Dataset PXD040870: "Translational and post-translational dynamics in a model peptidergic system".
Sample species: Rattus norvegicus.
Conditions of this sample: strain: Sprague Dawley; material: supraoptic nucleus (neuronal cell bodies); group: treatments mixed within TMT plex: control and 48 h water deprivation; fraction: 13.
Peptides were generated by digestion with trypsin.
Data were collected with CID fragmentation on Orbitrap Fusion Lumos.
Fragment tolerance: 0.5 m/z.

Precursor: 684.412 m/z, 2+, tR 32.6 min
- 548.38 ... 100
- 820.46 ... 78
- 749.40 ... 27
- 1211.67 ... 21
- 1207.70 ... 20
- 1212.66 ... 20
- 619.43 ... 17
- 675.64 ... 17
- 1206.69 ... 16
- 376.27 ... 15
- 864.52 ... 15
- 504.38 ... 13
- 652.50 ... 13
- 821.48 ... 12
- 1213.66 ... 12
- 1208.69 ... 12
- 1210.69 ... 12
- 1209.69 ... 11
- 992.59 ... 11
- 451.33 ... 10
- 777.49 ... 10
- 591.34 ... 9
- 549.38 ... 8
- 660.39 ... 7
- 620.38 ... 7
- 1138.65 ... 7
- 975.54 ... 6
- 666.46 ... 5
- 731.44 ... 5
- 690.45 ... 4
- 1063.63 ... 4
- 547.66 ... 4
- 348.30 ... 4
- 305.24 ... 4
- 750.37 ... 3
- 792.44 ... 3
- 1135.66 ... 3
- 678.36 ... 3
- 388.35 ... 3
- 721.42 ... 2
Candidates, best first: {"(+304.21)-AQSSAAPK(+304.21)": "near certain, 99%"}
Elemental formula: C47[13C]14H104N12[15N]4O18
Calculated mass: 1366.8066 Da
Share of listed intensity explained: 70%
Cleavages seen: 7 of 7
Peptide ends: one end was not made by the enzyme
Matched peaks: 548.38: y2+, 820.46: b6+, 749.40: b5+, 619.43: y3+, 675.64: parent-H2O++, 376.27: b1+, 864.52: y6+, 504.38: b2+, 821.48: b6+ M+1, 992.59: y7+, 451.33: y1+, 777.49: y5+, 591.34: b3+, 549.38: y2+ M+1, 660.39: b4-H2O+, 620.38: y3+ M+1, 975.54: y7-NH3+, 731.44: b5-H2O+, 690.45: y4+, 348.30: a1+, 750.37: b5+ M+1, 792.44: a6+, 678.36: b4+, 721.42: a5+